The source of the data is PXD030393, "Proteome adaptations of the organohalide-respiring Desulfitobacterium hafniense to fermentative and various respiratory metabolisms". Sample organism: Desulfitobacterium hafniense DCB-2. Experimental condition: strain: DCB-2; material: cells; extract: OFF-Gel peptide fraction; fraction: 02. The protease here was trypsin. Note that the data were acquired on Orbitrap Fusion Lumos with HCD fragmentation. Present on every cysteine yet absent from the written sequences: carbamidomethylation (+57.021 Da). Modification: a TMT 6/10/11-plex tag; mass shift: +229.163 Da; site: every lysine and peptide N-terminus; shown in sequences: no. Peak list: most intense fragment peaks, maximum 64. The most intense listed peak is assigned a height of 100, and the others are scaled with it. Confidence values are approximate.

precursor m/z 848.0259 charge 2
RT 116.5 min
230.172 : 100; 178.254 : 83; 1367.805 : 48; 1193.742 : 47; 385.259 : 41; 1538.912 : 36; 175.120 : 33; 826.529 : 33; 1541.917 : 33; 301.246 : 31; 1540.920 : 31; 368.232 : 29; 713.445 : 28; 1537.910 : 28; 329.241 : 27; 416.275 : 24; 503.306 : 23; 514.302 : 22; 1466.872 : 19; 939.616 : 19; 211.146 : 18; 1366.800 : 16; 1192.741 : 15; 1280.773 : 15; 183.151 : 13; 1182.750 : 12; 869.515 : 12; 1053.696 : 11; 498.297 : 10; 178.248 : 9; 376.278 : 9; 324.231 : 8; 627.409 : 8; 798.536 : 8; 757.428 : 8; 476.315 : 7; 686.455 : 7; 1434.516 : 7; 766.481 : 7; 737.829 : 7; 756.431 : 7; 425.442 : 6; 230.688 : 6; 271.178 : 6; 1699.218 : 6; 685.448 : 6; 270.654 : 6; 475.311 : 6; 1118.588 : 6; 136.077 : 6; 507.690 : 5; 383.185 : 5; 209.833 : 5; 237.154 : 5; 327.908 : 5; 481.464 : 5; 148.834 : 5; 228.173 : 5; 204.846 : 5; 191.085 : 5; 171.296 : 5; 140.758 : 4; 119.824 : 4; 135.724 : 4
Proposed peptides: {"VSSPLLILEEPIR": "very high"}
Mods: only the fixed ones
Elemental formula: C75[13C]4H136N17[15N]O22
Intensity explained: 46%
Backbone bonds with an ion: 9 of 12
Organism: Desulfitobacterium hafniense
Measured neutral mass: 1694.037 Da
Residues the ladder does not order: P4-L5, L8-E9, P11-I12
Fragment annotation: 175.120 [y1 +R] | 385.259 [y3 +PI] | 514.302 [y4 +E] | 756.431 [y6 +LE] | 869.515 [y7 +I] | 1192.741 [y10 +PLL] | 1366.800 [y12 +SS] | 329.241 [b1 +V] | 416.275 [b2 +S] | 503.306 [b3 +S] | 713.445 [b5 +PL] | 826.529 [b6 +L] | 939.616 [b7 +I] | 271.178 [y2-17] | 368.232 [y3-17] | 301.246 [a1] | 475.311 [a3] | 685.448 [a5] | 798.536 [a6] | 324.231 [internal PLL] | 230.172 [cleaved tag]